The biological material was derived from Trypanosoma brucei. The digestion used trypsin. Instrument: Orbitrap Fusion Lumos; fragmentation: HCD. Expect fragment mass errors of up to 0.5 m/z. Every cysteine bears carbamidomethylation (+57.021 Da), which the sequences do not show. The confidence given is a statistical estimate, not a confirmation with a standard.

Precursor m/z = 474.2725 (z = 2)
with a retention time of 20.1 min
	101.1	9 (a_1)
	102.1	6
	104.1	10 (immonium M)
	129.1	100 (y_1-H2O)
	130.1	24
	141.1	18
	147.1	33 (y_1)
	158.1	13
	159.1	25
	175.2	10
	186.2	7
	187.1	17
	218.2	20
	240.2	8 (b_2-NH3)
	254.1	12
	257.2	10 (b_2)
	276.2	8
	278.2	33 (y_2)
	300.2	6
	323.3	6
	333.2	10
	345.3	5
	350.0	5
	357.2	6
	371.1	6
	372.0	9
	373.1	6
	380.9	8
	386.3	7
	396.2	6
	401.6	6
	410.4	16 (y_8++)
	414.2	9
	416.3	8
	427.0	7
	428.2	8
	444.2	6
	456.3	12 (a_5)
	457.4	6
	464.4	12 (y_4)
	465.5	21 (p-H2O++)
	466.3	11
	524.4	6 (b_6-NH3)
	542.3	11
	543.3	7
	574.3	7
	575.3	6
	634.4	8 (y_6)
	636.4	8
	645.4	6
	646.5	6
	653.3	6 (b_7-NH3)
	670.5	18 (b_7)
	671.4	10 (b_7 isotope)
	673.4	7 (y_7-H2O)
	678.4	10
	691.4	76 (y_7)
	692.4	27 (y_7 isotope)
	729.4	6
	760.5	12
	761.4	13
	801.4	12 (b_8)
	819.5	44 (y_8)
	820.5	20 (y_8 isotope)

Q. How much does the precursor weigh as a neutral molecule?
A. The expression (m/z − 1.00728) × 2 evaluates to 946.530 Da.

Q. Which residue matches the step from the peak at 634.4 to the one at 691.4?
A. Delta = 57.0; match: glycine (G) (residue mass 57.0).

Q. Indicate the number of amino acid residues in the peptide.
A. Residue count: 9.

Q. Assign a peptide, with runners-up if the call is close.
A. KKGGLGEMK (prob. 0.99)